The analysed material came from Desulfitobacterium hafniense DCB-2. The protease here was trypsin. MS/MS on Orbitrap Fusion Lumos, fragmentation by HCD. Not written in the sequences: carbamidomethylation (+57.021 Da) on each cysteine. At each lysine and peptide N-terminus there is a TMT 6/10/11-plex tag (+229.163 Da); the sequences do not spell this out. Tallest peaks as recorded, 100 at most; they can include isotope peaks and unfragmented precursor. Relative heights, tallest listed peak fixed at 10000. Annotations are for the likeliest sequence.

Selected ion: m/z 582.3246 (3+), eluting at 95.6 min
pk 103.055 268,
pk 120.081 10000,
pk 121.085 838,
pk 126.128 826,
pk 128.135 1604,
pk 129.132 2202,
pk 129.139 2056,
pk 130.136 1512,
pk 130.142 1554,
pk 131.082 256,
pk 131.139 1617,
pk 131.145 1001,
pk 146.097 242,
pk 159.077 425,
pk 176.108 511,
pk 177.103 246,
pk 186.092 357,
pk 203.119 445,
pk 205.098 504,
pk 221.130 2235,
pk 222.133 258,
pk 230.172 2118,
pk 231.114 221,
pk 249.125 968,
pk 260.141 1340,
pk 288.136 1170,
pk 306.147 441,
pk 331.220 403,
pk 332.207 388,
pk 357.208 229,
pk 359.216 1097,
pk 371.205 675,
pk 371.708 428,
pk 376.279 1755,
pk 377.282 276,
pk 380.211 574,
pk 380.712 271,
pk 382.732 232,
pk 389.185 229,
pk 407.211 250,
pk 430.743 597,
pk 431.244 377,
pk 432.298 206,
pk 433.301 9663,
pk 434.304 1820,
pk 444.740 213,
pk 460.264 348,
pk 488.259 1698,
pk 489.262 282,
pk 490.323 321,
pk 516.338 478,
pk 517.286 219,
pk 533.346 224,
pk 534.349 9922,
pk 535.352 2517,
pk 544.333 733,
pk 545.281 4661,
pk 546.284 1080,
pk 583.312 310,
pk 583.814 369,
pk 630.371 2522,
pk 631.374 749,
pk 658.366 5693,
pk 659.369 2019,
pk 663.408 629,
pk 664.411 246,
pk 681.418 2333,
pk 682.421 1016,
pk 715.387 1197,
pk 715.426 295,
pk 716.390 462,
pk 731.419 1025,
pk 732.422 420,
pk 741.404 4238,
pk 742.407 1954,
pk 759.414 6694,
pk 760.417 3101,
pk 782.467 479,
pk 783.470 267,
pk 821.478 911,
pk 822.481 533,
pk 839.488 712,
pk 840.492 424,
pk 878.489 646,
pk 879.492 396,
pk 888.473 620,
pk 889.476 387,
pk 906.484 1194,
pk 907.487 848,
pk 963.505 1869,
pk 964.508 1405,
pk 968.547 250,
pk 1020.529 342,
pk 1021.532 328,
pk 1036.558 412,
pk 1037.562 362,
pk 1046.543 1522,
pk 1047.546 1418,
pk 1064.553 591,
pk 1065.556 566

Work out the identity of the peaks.
120.081 = imm(F), 121.085 = imm(F) iso1, 126.128 = tag reporter, 128.135 = tag reporter, 129.132 = tag reporter, 129.139 = tag reporter, 130.136 = tag reporter, 130.142 = tag reporter, 131.082 = int. GT-CO, 131.139 = tag reporter, 131.145 = tag reporter, 159.077 = int. GT, 177.103 = int. FG-CO, 205.098 = int. FG, 221.130 = int. TF-CO, 222.133 = int. TF-CO iso1, 230.172 = cleaved tag, 231.114 = int. TF-H2O, 249.125 = int. TF, 288.136 = int. TFG-H2O, 306.147 = int. TFG, 331.220 = a1, 332.207 = y4-H2O^2, 359.216 = b1, 376.279 = y1, 377.282 = y1 iso1, 382.732 = y5-H2O^2, 433.301 = y2, 434.304 = y2 iso1, 460.264 = a2, 488.259 = b2, 489.262 = b2 iso1, 516.338 = y3-H2O, 517.286 = a3, 534.349 = y3, 535.352 = y3 iso1, 545.281 = b3, 546.284 = b3 iso1, 630.371 = a4, 631.374 = a4 iso1, 658.366 = b4, 659.369 = b4 iso1, 663.408 = y4-H2O, 664.411 = y4-H2O iso1, 681.418 = y4, 682.421 = y4 iso1, 731.419 = a5, 732.422 = a5 iso1, 741.404 = b5-H2O, 742.407 = b5-H2O iso1, 759.414 = b5, 760.417 = b5 iso1, 782.467 = y5, 783.470 = y5 iso1, 821.478 = y6-H2O, 822.481 = y6-H2O iso1, 839.488 = y6, 840.492 = y6 iso1, 878.489 = a6, 879.492 = a6 iso1, 888.473 = b6-H2O, 889.476 = b6-H2O iso1, 906.484 = b6, 907.487 = b6 iso1, 963.505 = b7, 964.508 = b7 iso1, 968.547 = y7-H2O, 1036.558 = a8, 1037.562 = a8 iso1, 1046.543 = b8-H2O, 1047.546 = b8-H2O iso1, 1064.553 = b8, 1065.556 = b8 iso1

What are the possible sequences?
EEGLTFGTFTGK - 0.99

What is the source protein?
Formate dehydrogenase (Dhaf_1509, B8FP36), residues 562 to 573.

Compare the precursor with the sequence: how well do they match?
m/z (calc) = 582.3222; error = +4.0 ppm.

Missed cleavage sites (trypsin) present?
No, none.